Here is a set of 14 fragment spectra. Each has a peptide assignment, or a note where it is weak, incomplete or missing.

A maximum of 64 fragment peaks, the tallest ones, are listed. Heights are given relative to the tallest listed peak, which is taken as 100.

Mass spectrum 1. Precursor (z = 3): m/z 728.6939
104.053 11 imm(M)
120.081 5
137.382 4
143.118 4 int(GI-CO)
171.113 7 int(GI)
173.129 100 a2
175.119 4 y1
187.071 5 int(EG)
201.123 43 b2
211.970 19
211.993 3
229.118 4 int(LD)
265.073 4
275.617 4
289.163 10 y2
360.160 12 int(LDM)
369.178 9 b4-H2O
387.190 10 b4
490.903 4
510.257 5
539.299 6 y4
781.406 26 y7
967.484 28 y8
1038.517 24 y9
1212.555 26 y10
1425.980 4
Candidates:
1. SLEGILDMLC[+71.0371]AWGANHINR (90%)

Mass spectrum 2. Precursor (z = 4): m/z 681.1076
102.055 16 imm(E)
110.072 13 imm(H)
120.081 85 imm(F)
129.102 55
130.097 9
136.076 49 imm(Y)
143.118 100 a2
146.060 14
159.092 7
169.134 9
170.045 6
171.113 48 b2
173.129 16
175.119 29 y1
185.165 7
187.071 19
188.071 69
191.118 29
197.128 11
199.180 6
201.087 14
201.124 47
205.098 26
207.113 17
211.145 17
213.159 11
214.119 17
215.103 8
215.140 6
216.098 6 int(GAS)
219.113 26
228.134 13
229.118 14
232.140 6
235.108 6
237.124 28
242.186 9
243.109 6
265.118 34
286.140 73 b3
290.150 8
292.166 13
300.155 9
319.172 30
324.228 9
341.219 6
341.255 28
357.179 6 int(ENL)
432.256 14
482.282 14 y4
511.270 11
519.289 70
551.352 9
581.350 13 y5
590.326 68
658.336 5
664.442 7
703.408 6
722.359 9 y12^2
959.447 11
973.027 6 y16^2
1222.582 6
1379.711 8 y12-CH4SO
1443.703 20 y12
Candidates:
1. AVDLGASYFILKPFDM[Oxidation]ENLVGHIR (90%)
Formula: C125H193N31O35S
Backbone bonds with an ion: 7 of 23

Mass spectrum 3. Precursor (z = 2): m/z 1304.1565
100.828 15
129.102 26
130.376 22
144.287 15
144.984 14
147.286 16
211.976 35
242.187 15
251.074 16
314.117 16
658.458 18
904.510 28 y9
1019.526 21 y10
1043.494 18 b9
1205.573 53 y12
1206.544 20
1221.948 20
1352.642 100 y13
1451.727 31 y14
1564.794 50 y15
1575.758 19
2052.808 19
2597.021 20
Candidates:
1. TELKNDENVLVFGEDVGVNGGVFR (90%)
Formula: C114H179N31O39
Backbone bonds with an ion: 6 of 23

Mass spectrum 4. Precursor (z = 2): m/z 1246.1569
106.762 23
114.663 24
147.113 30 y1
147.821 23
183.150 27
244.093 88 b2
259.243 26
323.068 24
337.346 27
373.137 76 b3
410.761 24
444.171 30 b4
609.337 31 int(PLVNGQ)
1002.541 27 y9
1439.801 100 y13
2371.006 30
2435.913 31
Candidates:
1. NEEAPLVNGQPVQLTEQGIDLVK (90%)
Formula: C108H179N29O38
Backbone bonds with an ion: 6 of 22

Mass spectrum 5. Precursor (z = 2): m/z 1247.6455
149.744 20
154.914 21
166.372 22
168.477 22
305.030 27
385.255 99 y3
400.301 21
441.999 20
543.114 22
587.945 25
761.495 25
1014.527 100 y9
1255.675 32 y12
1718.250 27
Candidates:
1. AAFTMGLFGITEGAIPFAAQDPLR (60%)

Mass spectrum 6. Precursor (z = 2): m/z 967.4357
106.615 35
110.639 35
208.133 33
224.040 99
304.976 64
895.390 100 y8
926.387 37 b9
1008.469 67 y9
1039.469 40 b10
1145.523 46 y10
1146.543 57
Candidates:
1. SNQDSGSIHIYAGGENER (60%)

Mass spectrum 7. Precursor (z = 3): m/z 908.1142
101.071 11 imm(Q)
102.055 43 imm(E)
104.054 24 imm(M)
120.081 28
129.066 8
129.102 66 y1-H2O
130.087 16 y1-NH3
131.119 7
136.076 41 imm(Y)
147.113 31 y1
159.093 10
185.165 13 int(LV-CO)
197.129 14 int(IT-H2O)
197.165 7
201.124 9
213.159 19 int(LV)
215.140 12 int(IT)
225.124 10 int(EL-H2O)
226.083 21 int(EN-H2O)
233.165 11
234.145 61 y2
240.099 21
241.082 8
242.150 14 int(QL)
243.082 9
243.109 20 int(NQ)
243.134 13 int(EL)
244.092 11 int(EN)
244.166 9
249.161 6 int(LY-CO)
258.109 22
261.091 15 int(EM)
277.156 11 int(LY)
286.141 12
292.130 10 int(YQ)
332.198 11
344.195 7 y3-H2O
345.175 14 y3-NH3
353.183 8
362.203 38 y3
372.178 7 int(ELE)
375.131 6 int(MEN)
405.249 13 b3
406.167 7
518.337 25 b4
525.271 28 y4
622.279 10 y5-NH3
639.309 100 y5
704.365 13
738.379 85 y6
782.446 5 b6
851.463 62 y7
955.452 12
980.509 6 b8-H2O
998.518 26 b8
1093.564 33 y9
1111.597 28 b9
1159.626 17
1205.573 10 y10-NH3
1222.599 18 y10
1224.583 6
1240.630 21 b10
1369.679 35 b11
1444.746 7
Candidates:
1. KLYITYSELEEMENQLVNYQSK (99%)
Formula: C121H188N28O41S
Backbone bonds with an ion: 16 of 21

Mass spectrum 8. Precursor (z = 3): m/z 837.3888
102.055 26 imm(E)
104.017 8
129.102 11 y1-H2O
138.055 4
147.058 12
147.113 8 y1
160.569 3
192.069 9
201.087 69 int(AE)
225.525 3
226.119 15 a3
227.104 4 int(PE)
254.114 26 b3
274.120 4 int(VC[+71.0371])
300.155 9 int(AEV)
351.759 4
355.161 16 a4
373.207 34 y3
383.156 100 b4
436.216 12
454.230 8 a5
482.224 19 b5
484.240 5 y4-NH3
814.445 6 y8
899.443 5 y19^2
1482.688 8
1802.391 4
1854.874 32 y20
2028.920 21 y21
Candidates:
1. [-17.0265]-QAAEVC[+71.0371]GGGGGGRPDMAQAGGKQPEK (90%)

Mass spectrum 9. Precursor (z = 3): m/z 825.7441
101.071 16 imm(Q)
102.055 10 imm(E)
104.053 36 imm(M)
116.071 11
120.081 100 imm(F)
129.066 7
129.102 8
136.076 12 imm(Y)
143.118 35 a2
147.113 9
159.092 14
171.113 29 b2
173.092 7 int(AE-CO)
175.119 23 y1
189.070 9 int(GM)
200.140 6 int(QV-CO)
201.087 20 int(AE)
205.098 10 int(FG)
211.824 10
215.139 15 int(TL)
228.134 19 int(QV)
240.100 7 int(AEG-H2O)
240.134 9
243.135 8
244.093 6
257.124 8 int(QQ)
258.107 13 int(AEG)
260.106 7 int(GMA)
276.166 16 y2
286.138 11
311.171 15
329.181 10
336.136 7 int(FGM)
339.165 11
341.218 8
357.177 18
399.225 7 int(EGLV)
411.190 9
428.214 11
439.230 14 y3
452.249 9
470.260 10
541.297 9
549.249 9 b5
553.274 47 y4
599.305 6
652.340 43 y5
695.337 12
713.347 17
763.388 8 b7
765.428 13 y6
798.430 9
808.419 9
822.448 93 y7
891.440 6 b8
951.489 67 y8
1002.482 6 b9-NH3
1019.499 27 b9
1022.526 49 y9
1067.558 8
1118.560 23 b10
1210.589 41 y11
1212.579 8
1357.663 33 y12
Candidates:
1. AVFGC[+71.0371]TLQQVFGMAEGLVNYTR (90%)

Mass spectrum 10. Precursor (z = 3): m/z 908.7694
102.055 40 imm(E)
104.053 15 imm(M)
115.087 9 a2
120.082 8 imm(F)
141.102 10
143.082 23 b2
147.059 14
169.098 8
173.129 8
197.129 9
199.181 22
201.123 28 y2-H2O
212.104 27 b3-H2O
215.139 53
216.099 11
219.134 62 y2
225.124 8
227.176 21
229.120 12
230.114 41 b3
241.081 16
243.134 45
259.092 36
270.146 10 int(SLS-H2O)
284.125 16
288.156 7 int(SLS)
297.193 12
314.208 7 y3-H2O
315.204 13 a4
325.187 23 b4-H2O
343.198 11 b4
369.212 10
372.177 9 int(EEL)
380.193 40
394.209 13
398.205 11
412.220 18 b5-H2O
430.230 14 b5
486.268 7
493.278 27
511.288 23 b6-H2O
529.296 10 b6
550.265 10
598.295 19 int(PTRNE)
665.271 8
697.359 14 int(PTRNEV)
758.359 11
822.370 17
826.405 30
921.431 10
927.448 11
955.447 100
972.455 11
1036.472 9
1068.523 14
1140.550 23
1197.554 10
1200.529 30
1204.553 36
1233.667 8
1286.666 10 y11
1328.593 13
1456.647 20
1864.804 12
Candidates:
1. AASLSVC[+71.0371]SFGAQGGMPTRNEVEELLS (90%)

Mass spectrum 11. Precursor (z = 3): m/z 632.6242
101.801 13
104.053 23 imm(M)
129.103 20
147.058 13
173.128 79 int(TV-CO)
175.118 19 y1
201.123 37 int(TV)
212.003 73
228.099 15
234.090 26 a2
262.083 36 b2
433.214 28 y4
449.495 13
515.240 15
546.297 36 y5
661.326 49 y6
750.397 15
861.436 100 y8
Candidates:
1. SC[+71.0371]ATVAENGMSIDLSGNR (90%)

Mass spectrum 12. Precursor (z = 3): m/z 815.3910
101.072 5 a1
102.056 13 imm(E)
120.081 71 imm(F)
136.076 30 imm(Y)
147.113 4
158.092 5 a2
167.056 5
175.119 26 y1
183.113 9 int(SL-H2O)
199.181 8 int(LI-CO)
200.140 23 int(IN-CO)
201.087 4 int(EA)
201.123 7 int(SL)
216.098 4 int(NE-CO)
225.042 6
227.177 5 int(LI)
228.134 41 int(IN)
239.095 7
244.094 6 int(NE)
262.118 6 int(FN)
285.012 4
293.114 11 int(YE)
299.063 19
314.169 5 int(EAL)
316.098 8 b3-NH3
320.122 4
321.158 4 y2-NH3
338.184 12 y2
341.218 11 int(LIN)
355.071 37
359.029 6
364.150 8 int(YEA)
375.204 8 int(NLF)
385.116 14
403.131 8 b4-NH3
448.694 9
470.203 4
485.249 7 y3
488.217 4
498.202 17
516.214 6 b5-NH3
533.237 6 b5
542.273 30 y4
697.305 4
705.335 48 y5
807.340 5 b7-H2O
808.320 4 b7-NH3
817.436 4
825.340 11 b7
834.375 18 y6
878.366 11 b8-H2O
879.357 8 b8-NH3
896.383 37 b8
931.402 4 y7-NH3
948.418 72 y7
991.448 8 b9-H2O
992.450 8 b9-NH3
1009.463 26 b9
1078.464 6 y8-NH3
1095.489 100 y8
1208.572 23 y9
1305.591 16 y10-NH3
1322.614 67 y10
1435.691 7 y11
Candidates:
1. QGM[Oxidation]SLYEALINLFNEYGFYR (99%)
Formula: C113H162N26O33S
Backbone bonds with an ion: 14 of 19

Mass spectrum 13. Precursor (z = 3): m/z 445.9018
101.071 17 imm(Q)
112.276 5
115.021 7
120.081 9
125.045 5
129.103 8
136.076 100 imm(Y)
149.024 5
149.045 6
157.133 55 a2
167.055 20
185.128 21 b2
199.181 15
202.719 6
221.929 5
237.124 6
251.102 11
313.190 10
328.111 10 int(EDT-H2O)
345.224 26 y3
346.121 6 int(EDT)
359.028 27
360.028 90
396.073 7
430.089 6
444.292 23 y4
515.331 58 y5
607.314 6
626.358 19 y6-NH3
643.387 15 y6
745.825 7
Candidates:
1. ALEDTYQAVLRG (90%)
Formula: C58H94N16O20
Backbone bonds with an ion: 5 of 11

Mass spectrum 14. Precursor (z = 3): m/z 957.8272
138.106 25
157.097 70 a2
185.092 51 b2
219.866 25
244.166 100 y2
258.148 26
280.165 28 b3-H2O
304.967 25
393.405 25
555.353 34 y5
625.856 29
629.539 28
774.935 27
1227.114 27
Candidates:
1. SPLGYELAVTDIEVIHEATDYPITPK (60%)

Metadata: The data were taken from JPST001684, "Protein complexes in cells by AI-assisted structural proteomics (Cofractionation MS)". Taxon: Bacillus subtilis subsp. subtilis str. 168. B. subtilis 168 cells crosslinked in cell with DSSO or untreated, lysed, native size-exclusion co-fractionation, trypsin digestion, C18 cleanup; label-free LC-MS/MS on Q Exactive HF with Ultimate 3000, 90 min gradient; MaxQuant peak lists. The digestion used trypsin.